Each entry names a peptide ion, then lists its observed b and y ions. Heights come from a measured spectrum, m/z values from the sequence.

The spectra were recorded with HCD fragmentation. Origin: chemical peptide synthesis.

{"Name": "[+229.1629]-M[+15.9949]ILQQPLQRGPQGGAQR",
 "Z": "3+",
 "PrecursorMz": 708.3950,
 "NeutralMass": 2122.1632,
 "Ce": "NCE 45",
 "m_z": [175.119, 303.178, 357.188, 374.215, 377.206, 431.236, 463.749, 488.258, 490.290, 527.779, 584.321, 603.374, 616.316, 632.847, 696.876, 713.369, 731.432, 760.906, 770.390, 817.448, 818.464, 859.491, 873.990, 926.492, 1264.687, 1746.972],
 "relInt": [100, 7, 7, 5, 23, 10, 4, 28, 25, 4, 2, 18, 9, 23, 5, 31, 10, 7, 87, 17, 2, 7, 11, 2, 4, 1],
 "ann": ["y1+", "y2+", "y7++", "y3+", "b1+", "y4+", "y9++", "y5+", "b2+", "y10++", "y11++", "b3+", "y6+", "y12++", "y13++", "y7+", "b4+", "y14++", "y8+", "y15++", "b12++", "b5+", "y16++", "y9+", "y12+", "y16+"]}

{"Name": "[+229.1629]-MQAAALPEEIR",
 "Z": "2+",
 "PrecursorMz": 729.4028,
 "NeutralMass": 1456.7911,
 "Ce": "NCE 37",
 "m_z": [175.119, 288.203, 361.211, 417.246, 489.269, 546.288, 560.306, 631.344, 643.341, 702.381, 756.425, 815.465, 827.462, 898.499, 969.536, 1041.560, 1097.595, 1170.603],
 "relInt": [58, 88, 47, 20, 41, 2, 31, 56, 29, 100, 10, 70, 13, 19, 25, 8, 26, 11],
 "ann": ["y1+", "y2+", "b1+", "y3+", "b2+", "y4+", "b3+", "b4+", "y5+", "b5+", "y6+", "b6+", "y7+", "y8+", "y9+", "b8+", "y10+", "b9+"]}

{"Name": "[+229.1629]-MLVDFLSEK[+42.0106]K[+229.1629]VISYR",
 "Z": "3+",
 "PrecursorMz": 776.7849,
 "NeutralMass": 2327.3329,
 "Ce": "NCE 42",
 "m_z": [175.119, 338.182, 361.211, 425.214, 474.295, 497.816, 538.298, 573.363, 582.869, 637.367, 647.390, 688.390, 690.906, 747.448, 820.982, 835.459, 846.494, 878.496, 928.030, 948.543, 952.570, 984.572, 994.625, 1035.575, 1077.618, 1293.773, 1334.723, 1380.805, 1493.889, 1755.984],
 "relInt": [44, 8, 74, 24, 54, 5, 13, 25, 12, 9, 4, 100, 10, 4, 25, 30, 11, 4, 5, 13, 3, 5, 5, 5, 5, 4, 4, 13, 4, 3],
 "ann": ["y1+", "y2+", "b1+", "y3+", "b2+", "y6++", "y4+", "b3+", "y7++", "y5+", "y8++", "b4+", "y9++", "y10++", "y11++", "b5+", "b10++", "y12++", "y13++", "b6+", "b12++", "y14++", "y6+", "b7+", "b14++", "y8+", "b9+", "y9+", "y10+", "y12+"]}

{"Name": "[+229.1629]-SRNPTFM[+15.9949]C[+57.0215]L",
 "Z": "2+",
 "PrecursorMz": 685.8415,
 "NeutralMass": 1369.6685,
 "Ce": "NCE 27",
 "m_z": [292.133, 439.168, 540.279, 587.346, 620.294, 784.337, 932.515],
 "relInt": [80, 40, 60, 40, 100, 40, 20],
 "ann": ["y2+", "y3+", "b7++", "b3+", "b8++", "y6+", "b6+"]}

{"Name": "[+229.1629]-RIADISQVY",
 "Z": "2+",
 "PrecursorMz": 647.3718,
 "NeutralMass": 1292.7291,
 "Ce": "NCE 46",
 "m_z": [182.081, 281.150, 343.213, 386.271, 399.755, 443.271, 499.355, 507.301, 570.393, 685.419, 798.503, 885.536, 1013.594],
 "relInt": [13, 1, 100, 11, 4, 7, 3, 4, 7, 62, 6, 12, 4],
 "ann": ["y1+", "y2+", "b4++", "b1+", "b5++", "b6++", "b2+", "b7++", "b3+", "b4+", "b5+", "b6+", "b7+"]}

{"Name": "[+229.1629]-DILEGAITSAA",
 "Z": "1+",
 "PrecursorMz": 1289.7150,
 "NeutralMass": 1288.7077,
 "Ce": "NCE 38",
 "m_z": [161.092, 345.197, 458.281, 571.365, 700.408, 757.429, 828.466, 941.551, 1042.598],
 "relInt": [1, 100, 57, 34, 27, 42, 26, 5, 1],
 "ann": ["y2+", "b1+", "b2+", "b3+", "b4+", "b5+", "b6+", "b7+", "b8+"]}

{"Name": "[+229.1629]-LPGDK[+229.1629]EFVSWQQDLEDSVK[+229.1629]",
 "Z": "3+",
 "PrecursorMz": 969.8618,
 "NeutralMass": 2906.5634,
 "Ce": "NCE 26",
 "m_z": [343.254, 376.276, 562.376, 612.355, 672.900, 677.403, 716.416, 806.446, 809.456, 873.485, 919.530, 937.514, 995.028, 1034.557, 1051.570, 1148.615, 1173.604, 1283.166],
 "relInt": [100, 50, 75, 50, 75, 25, 25, 25, 25, 50, 50, 50, 75, 25, 25, 25, 50, 50],
 "ann": ["b1+", "y1+", "y3+", "b4+", "b8++", "y4+", "b9++", "y5+", "b10++", "b11++", "y6+", "b12++", "b13++", "y7+", "b14++", "y15++", "b16++", "y18++"]}

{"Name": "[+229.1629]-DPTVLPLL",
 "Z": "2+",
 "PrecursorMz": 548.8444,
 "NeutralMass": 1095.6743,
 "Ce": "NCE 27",
 "m_z": [132.102, 245.186, 342.239, 345.197, 455.323, 543.298, 642.366, 755.450, 965.587],
 "relInt": [2, 4, 53, 3, 4, 2, 31, 100, 4],
 "ann": ["y1+", "y2+", "y3+", "b1+", "y4+", "b3+", "b4+", "b5+", "b7+"]}

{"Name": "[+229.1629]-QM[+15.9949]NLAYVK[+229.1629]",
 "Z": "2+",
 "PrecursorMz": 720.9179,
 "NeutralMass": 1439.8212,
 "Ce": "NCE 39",
 "m_z": [358.229, 376.276, 475.344, 505.264, 619.307, 638.407, 709.445, 732.391, 803.428, 822.529, 936.572, 966.492, 1065.560, 1083.607],
 "relInt": [89, 100, 46, 7, 11, 47, 44, 8, 10, 13, 14, 6, 3, 2],
 "ann": ["b1+", "y1+", "y2+", "b2+", "b3+", "y3+", "y4+", "b4+", "b5+", "y5+", "y6+", "b6+", "b7+", "y7+"]}

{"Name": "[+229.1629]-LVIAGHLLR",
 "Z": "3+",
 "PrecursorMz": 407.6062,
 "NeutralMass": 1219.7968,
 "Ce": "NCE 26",
 "m_z": [175.119, 269.677, 288.203, 298.187, 333.706, 343.254, 390.248, 401.287, 410.766, 439.782, 442.323, 467.308, 523.850, 538.346, 555.407, 595.367, 626.444, 666.405, 683.465, 779.489, 820.524, 878.557],
 "relInt": [15, 68, 27, 36, 27, 23, 4, 72, 28, 2, 100, 6, 1, 22, 70, 57, 23, 53, 65, 6, 2, 3],
 "ann": ["y1+", "y4++", "y2+", "y5++", "y6++", "b1+", "y7++", "y3+", "b6++", "y8++", "b2+", "b7++", "b8++", "y4+", "b3+", "y5+", "b4+", "y6+", "b5+", "y7+", "b6+", "y8+"]}

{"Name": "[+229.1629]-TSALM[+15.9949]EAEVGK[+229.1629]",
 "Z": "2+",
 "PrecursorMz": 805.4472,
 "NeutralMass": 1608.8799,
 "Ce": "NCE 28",
 "m_z": [331.218, 376.276, 418.250, 433.297, 489.287, 532.366, 602.371, 661.408, 732.445, 749.406, 861.488, 878.449, 949.486, 1008.523, 1078.529, 1121.607, 1177.597, 1279.677],
 "relInt": [59, 37, 33, 100, 67, 78, 75, 35, 71, 18, 37, 31, 15, 24, 29, 9, 19, 11],
 "ann": ["b1+", "y1+", "b2+", "y2+", "b3+", "y3+", "b4+", "y4+", "y5+", "b5+", "y6+", "b6+", "b7+", "y7+", "b8+", "y8+", "b9+", "y10+"]}

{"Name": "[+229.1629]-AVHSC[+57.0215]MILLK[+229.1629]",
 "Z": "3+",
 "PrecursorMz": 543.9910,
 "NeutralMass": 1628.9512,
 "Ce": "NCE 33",
 "m_z": [269.171, 301.207, 312.687, 376.276, 392.702, 400.276, 458.223, 489.360, 514.765, 537.335, 571.307, 602.444, 624.367, 715.528, 784.397, 846.568, 915.438],
 "relInt": [11, 2, 8, 80, 97, 11, 85, 100, 62, 18, 12, 85, 8, 29, 3, 9, 3],
 "ann": ["b3++", "b1+", "b4++", "y1+", "b5++", "b2+", "b6++", "y2+", "b7++", "b3+", "b8++", "y3+", "b4+", "y4+", "b5+", "y5+", "b6+"]}

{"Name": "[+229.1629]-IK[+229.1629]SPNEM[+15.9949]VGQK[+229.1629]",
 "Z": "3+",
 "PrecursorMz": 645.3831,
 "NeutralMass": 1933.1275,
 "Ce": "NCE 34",
 "m_z": [343.254, 350.760, 376.276, 394.276, 404.233, 499.824, 504.334, 561.356, 564.345, 574.303, 637.863, 660.424, 687.397, 700.512, 715.908, 779.937, 787.544, 796.448, 807.460, 998.640, 1127.682],
 "relInt": [17, 12, 35, 33, 4, 30, 17, 100, 90, 3, 57, 41, 19, 6, 7, 4, 5, 8, 9, 3, 4],
 "ann": ["b1+", "b2++", "y1+", "b3++", "y5++", "b5++", "y2+", "y3+", "b6++", "y8++", "b7++", "y4+", "b8++", "b2+", "b9++", "b10++", "b3+", "y10++", "y5+", "b5+", "b6+"]}

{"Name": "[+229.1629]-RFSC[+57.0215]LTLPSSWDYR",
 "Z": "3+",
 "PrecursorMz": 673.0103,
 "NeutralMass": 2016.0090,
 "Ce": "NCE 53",
 "m_z": [175.119, 193.639, 267.173, 310.690, 338.182, 386.271, 390.705, 447.247, 453.209, 497.771, 533.340, 620.372, 726.321, 780.402, 813.353, 893.486, 910.405],
 "relInt": [60, 11, 4, 7, 100, 10, 14, 4, 2, 3, 1, 8, 1, 3, 3, 1, 2],
 "ann": ["y1+", "b1++", "b2++", "b3++", "y2+", "b1+", "b4++", "b5++", "y3+", "b6++", "b2+", "b3+", "y5+", "b4+", "y6+", "b5+", "y7+"]}